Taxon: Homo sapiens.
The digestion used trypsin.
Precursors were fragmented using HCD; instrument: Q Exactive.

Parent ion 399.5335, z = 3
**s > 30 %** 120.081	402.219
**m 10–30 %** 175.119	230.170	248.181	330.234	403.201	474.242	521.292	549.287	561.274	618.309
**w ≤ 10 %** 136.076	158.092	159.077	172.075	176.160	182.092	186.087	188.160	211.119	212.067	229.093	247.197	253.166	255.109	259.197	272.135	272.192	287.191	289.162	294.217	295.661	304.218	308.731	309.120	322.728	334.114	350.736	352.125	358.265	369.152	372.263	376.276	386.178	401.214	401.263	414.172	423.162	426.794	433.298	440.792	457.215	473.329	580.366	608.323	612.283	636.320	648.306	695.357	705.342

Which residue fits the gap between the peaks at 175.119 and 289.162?
A residue mass of 114.043, that of asparagine (N), matches the observed gap of 114.043.

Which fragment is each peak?
175.119 -> y1; 289.162 -> y2; 403.201 -> y3; 474.242 -> y4; 561.274 -> y5; 648.306 -> y6; 287.191 -> b1; 402.219 -> b2; 549.287 -> b3; 636.320 -> b4; 158.092 -> y1-NH3; 272.135 -> y2-NH3; 386.178 -> y3-NH3; 457.215 -> y4-NH3; 618.309 -> b4-H2O; 705.342 -> b5-H2O; 259.197 -> a1; 521.292 -> a3; 608.323 -> a4; 159.077 -> int. SA; 186.087 -> int. AN; 229.093 -> int. NN; 120.081 -> immonium F; 230.170 -> intact tag

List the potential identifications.
(tmt)-GDFSSANNR (firm, 99%)

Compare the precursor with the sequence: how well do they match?
Calculated m/z 399.5334 implies an error of +0.2 ppm.

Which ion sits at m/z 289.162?
You are looking at y2 at m/z 289.162, which corresponds to the last 2 residues (NR), charge 1+.

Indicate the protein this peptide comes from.
Fibrinogen alpha chain (FGA, P02671), residues 115 to 123.

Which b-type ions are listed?
b1, b2, b3 and b4.